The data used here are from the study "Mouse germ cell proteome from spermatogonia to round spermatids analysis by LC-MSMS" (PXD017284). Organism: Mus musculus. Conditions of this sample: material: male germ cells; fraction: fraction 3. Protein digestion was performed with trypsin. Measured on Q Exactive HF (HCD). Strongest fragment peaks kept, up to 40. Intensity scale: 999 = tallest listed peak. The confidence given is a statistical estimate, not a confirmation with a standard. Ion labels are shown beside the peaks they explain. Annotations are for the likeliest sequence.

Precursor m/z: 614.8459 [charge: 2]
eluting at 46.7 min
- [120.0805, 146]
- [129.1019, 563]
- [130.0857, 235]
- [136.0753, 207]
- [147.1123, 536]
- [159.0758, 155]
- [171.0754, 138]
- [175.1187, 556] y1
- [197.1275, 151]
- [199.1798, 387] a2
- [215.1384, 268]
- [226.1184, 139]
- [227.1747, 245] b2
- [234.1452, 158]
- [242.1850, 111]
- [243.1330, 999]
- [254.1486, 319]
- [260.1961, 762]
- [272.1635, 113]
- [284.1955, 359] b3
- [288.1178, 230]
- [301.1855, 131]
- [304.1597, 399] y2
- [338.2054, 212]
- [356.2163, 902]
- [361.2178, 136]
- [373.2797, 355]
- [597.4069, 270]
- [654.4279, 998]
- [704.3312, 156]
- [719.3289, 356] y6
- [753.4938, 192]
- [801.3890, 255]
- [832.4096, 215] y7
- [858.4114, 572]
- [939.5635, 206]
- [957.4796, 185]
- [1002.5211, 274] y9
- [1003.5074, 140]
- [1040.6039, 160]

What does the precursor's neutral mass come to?
Mass (neutral) 1227.677 Da, computed as (m/z − 1.00728) × 2.

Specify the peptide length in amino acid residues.
The peptide is 11 residues long.

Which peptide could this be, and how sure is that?
ILGLLGKDDER
Match confidence: firm
Apparently also in the isolation window: ASIVGPPMDSVR [z=2] - 159.0758 (b2) | 361.2178 (y3) | 801.3890 (y7) | 858.4114 (y8) | 957.4796 (y9)